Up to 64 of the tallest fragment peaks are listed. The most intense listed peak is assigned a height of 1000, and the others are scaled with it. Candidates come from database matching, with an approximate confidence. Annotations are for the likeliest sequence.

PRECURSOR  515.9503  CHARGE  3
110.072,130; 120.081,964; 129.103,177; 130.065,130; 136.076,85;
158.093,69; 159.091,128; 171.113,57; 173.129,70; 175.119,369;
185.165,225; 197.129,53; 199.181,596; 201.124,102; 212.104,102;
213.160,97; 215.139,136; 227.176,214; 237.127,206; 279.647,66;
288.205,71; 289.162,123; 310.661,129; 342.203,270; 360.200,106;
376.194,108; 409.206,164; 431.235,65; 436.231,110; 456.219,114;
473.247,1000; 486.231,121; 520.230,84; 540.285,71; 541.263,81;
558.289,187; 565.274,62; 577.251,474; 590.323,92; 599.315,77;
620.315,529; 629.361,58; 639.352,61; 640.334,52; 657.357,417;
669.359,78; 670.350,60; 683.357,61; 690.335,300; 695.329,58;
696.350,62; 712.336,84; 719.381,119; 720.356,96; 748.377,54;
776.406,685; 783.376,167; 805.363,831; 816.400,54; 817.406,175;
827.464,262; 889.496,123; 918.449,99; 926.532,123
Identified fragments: 175.12 (y1 +R) | 376.19 (y3 +NS) | 473.25 (y4 +P) | 237.13 (y4 2+) | 620.32 (y5 +F) | 310.66 (y5 2+) | 719.38 (y6 +V) | 360.20 (y6 2+) | 776.41 (y7 +G) | 889.50 (y8 +L) | 558.29 (b5) | 279.65 (b5 2+) | 657.36 (b6 +V) | 827.46 (b8 +LG) | 926.53 (b9 +V) | 158.09 (y1-NH3) | 456.22 (y4-NH3) | 541.26 (b5-NH3) | 639.35 (b6-H2O) | 640.33 (b6-NH3) | 629.36 (a6) | 171.11 (int. LG) | 185.17 (int. VL-CO) | 212.10 (int. PN) | 213.16 (int. VL) | 120.08 (F immonium)
Sequences that fit:
#1 KTAEQVLGVFPNSR, 99%
PTMs: none | Molecular formula: C68H112N20O21 | Precursor error: -1.3 ppm | Share of listed intensity explained: 52% | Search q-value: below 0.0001 | Protein's organism: Frankia alni | Measured neutral mass: 1544.829 Da

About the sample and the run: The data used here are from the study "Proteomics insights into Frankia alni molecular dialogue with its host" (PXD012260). The analysed material came from Frankia alni ACN14a. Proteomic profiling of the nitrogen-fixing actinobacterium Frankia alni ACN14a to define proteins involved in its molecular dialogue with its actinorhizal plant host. Sample conditions: strain: ACN14a. Digested with trypsin. The spectra were recorded on Q Exactive.